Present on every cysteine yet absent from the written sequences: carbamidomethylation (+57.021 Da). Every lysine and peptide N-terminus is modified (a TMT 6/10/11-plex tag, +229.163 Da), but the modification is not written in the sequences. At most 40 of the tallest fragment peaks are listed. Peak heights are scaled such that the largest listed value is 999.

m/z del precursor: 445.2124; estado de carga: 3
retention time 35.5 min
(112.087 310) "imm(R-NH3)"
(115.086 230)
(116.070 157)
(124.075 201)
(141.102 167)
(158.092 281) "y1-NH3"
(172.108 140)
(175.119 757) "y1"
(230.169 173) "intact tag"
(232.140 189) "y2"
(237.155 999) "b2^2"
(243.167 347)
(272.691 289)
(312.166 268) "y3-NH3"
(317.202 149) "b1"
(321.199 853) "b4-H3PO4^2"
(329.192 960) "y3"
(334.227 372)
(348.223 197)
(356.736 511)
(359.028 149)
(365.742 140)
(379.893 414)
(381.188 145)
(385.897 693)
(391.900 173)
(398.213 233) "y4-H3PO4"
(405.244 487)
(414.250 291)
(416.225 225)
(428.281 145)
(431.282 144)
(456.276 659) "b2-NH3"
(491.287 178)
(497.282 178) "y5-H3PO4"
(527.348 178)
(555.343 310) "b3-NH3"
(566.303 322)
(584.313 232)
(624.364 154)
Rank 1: SRVS(ph)VS(ph)PGR
Probability correct: 99%
Other candidates: nothing close
Molecular formula: C46[13C]4H91N16[15N]O21P2
Calculated mass: 1332.6155 Da
Explained intensity: 49%
Bond coverage: 5 of 8
Species: Homo sapiens
Residues whose order the peaks leave open: V3-S6

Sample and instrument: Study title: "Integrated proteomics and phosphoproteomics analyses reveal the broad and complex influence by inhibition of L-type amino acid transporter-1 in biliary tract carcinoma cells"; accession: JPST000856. Organism: Homo sapiens. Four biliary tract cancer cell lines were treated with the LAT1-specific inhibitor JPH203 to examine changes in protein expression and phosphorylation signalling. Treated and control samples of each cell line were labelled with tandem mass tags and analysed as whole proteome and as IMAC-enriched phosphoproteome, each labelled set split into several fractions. The sample: strain: KKU-100; material: biliary tract cancer cells; extract: IMAC phosphopeptide enrichment. The peptides come from proteins digested with trypsin. What were the spectra measured on? Q Exactive.